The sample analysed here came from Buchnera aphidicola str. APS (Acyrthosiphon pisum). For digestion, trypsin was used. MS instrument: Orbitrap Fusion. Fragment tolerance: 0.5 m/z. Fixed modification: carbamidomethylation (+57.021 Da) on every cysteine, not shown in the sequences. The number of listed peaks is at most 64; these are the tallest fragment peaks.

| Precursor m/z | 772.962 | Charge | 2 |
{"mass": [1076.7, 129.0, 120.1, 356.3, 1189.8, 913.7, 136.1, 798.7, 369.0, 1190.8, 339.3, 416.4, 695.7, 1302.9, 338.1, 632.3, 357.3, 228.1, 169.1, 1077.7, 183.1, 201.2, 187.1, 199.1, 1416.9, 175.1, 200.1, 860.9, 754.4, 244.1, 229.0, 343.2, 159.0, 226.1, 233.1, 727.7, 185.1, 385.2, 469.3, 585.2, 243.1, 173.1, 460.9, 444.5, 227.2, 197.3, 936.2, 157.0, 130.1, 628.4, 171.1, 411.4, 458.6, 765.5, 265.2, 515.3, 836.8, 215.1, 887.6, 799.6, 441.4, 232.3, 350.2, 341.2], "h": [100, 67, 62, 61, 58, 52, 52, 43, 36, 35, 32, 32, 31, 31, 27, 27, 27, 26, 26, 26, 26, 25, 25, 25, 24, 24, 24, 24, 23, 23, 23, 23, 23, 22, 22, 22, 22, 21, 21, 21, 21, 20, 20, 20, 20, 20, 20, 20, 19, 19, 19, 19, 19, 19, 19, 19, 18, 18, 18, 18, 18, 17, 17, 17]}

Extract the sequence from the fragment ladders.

Precursor (2+) at m/z 772.962: neutral mass 1543.909 Da.

y ladder as read from the C-terminus, with water plus a proton (19.018) as the base:
y1 175.1: +156.1 = R
y2 232.3: +57.2 = G
y4 416.4: +184.1 = perhaps A + L/I, or P + S (order unknown)
y5 515.3: +98.9 = V
y6 628.4: +113.1 = L/I
y7 727.7: +99.3 = V
y8 798.7: +71.0 = A
y9 913.7: +115.0 = D
y10 1076.7: +163.0 = Y
y11 1189.8: +113.1 = L/I
y12 1302.9: +113.1 = L/I
y13 1416.9: +114.0 = N
Step from the final y ion to the whole peptide (MH+): 128.0 = K/Q

b ladder (N-terminus first), start = proton (1.007):
b2 243.1: +242.1 = perhaps E + L/I, or K/Q + N (order unknown)
b3 356.3: +113.2 = L/I
b4 469.3: +113.0 = L/I
b5 632.3: +163.0 = Y

From these steps alone: (K/Q)NLLYDAVLV<184.1>GR. L stands for leucine or isoleucine, which have the same mass.

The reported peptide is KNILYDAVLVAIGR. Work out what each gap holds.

Gap 184.1 -> AI (184.121)
The whole peptide comes to 1543.909 Da, against 1543.909 measured.

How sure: confident, 99%
Peak labels:
* 136.1 = immonium Y
* 157.0 = y1-H2O
* 175.1 = y1
* 215.1 = a2 or y2-NH3
* 226.1 = b2-NH3
* 232.3 = y2
* 243.1 = b2
* 338.1 = b3-H2O
* 339.3 = b3-NH3
* 356.3 = b3
* 416.4 = y4
* 441.4 = a4
* 469.3 = b4
* 515.3 = y5
* 628.4 = y6
* 632.3 = b5
* 727.7 = y7
* 798.7 = y8
* 799.6 = y8 13C
* 913.7 = y9
* 1076.7 = y10
* 1077.7 = y10 13C
* 1189.8 = y11
* 1190.8 = y11 13C
* 1302.9 = y12
* 1416.9 = y13